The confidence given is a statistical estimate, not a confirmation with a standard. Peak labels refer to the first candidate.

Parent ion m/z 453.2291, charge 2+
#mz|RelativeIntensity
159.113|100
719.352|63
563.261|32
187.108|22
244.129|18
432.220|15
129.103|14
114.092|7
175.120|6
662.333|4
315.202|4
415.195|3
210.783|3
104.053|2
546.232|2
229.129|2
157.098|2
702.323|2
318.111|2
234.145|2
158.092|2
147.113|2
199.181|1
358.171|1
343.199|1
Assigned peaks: none made
Suggested sequence: no confident match
Observed mass: 904.444 Da

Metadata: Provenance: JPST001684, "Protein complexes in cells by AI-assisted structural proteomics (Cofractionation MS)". Origin (species): Bacillus subtilis subsp. subtilis str. 168. Experimental condition: strain: 168. Digestion enzyme: trypsin. The experiment used Q Exactive as its mass spectrometer.